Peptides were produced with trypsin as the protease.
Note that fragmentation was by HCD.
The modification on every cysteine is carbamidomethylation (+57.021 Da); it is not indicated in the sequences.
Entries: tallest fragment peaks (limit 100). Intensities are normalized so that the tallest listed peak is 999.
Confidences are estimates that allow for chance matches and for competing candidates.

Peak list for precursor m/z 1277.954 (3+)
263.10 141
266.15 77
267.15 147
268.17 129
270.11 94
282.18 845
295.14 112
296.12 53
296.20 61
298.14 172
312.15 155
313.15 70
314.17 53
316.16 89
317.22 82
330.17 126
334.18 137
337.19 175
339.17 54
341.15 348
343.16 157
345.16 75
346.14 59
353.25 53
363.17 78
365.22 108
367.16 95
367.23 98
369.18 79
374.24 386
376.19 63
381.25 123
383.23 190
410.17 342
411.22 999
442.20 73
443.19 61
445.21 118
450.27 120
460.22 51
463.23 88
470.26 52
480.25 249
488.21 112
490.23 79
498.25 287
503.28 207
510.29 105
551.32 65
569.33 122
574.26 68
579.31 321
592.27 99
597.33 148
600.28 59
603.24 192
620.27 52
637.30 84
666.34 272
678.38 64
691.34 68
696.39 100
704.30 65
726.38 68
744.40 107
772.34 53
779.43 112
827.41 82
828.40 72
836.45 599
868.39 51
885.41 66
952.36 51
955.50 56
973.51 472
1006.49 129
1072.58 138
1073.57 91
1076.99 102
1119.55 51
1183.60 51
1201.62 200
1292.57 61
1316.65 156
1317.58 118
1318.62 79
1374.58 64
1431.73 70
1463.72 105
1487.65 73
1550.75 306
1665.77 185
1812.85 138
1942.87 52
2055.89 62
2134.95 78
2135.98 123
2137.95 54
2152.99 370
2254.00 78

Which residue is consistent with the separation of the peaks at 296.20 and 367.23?
It works out to 71.03, which fits alanine (A) (residue mass 71.04).

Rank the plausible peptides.
1. VVPALESVFFDLNFTPNEFDSFDEVHGLYEGGIK (confident)

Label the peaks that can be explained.
268.17	internal-VPA
282.18	internal-PAL
296.20	b3
312.15	internal-LES-H2O
313.15	internal-TPN
314.17	internal-ALE
316.16	internal-SVF-H2O
317.22	y3
330.17	internal-LES
334.18	internal-SVF
341.15	internal-PNE
343.16	internal-DLN
345.16	internal-NFT-H2O
363.17	internal-NFT
367.23	b4
374.24	y4
381.25	internal-VPAL
410.17	internal-FFD
411.22	internal-PALE
490.23	internal-FDLN
498.25	internal-PALES
503.28	y5
603.24	internal-PNEFD
666.34	y6
678.38	b7-H2O
696.39	b7
779.43	y7
836.45	y8
955.50	y9-H2O
973.51	y9
1072.58	y10
1076.99	y19²⁺
1201.62	y11
1316.65	y12
1463.72	y13
1550.75	y14
1665.77	y15
1812.85	y16
2152.99	y19

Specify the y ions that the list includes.
y3, y4, y5, y6, y7, y8, y9, y10, y11, y12, y13, y14, y15, y16 and y19.

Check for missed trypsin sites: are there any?
No.

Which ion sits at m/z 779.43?
Assignment for m/z 779.43: y7, i.e. the last 7 residues (LYEGGIK), charge 1+.